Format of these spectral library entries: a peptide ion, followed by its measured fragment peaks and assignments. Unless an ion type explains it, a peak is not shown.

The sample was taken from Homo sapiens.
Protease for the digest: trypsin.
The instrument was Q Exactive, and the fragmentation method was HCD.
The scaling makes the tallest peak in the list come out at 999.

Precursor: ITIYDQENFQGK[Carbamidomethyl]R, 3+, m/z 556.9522
136.076	540	imm(Y)
175.119	310	y1
187.144	999	a2
197.128	247	b2-H2O
215.139	519	b2
244.093	131	int(DQ)
249.159	248	int(IY-CO)
277.155	78	int(IY)
279.097	111	int(YD)
310.212	123	b3-H2O
360.234	53	y2
392.182	56	int(IYD)
407.156	89	int(YDQ)
417.256	411	y3
523.263	108	y8-H2O++
523.755	269	y8-NH3++
532.267	103	y8++
545.316	276	y4
581.270	63	y9-NH3++
589.781	219	y9++
662.800	109	y10-NH3++
671.312	405	y10++
692.383	248	y5
727.853	126	y11++
778.378	75	y12++
789.398	65	y6-NH3
806.425	390	y6
918.441	68	y7-NH3
935.468	284	y7
1046.500	85	y8-NH3
1063.528	178	y8
1161.527	70	y9-NH3
1178.552	333	y9
1341.620	209	y10
Est. probability: 90%